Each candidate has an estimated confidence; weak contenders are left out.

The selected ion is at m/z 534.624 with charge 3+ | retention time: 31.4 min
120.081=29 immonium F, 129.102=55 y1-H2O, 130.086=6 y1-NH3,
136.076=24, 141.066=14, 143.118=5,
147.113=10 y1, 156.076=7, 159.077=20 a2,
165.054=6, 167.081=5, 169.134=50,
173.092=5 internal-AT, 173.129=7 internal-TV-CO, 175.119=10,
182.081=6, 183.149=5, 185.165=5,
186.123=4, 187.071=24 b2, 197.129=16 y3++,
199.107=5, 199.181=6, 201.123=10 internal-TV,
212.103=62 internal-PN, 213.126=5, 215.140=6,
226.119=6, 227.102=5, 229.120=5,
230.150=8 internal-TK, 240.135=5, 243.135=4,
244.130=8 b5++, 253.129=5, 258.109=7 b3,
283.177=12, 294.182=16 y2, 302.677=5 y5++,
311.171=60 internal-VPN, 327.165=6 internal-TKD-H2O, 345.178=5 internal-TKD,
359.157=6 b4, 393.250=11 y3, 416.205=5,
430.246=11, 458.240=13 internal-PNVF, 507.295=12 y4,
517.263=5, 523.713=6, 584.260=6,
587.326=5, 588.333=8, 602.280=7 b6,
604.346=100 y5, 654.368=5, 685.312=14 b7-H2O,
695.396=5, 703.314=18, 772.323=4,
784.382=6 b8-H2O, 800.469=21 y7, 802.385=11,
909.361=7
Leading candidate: GEATKDTVPVPNVFK, 0.99
Monoisotopic mass: 1600.8461 Da
Bond coverage: 11 of 14
Source protein: 60S ribosomal protein (AA0117_g3753, A0A177DWF9)
Position in protein: 13-27

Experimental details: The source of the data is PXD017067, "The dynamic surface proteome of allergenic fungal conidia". Sample details: organism: Alternaria alternata; material: resting conidia. enzyme=trypsin. Instrument for these spectra: Q Exactive.